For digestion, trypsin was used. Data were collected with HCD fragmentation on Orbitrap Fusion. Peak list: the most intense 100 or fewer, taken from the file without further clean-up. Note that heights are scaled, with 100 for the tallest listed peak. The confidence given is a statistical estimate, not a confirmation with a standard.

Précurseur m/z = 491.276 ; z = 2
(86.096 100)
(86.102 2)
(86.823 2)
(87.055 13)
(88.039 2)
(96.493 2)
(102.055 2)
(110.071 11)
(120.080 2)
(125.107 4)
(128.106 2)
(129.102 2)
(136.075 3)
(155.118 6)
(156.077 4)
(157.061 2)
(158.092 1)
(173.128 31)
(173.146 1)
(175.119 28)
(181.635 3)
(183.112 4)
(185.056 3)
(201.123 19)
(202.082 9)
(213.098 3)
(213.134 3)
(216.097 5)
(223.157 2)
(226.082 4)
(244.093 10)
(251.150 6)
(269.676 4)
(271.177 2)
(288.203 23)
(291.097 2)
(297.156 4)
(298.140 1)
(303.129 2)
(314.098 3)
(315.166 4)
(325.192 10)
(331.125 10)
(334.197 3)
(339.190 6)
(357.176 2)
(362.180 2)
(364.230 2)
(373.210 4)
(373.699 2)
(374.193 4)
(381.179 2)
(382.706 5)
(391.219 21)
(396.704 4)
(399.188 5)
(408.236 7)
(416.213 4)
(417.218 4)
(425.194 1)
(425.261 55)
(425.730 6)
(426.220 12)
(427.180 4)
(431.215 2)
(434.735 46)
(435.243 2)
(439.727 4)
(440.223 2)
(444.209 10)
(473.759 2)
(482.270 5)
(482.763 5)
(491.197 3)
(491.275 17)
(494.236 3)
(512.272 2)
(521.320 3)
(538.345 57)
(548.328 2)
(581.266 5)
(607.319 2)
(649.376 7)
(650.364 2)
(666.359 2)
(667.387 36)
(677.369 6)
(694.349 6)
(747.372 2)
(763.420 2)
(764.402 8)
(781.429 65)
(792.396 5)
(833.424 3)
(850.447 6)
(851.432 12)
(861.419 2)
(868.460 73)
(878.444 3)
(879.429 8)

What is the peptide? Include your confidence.
LSNELHLR
Conf.: confident

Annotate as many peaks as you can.
imm(L/I) 86.096
y(7) 868.460
y(6) 781.429
y(4) 538.345
y(3) 425.261
y(7)++ 434.735
y(5) 667.387
a(2) 173.128
y(1) 175.119
y(2) 288.203
y(6)++ 391.219
b(2) 201.123
precursor++ 491.275
imm(N) 87.055
y(7)-NH3++ 426.220
y(7)-NH3 851.432
imm(H) 110.071
y(5)-H2O++ 325.192
internal-NE 244.093
internal-SNE 331.125
b(4) 444.209
internal-SN 202.082
y(6)-NH3 764.402
y(3)-NH3 408.236
y(5)-H2O 649.376
y(7)-H2O 850.447
internal-LH 251.150
y(7)-H2O++ 425.730
b(6) 694.349
precursor-NH3++ 482.763
internal-NE-CO 216.097
y(6)-NH3++ 382.706
precursor-H2O++ 482.270
a(4) 416.213
b(2)-H2O 183.112
b(4)-NH3 427.180
internal-NE-H2O 226.082
y(4)++ 269.676
b(3) 315.166
b(3)-H2O 297.156
internal-NELH 494.236
y(5)++ 334.197
y(4)-NH3 521.320
internal-NEL 357.176
y(2)-NH3 271.177
imm(E) 102.055
a(6) 666.359
y(6)-H2O 763.420
internal-LH-CO 223.157
y(5)-NH3 650.364
y(1)-NH3 158.092
b(3)-NH3 298.140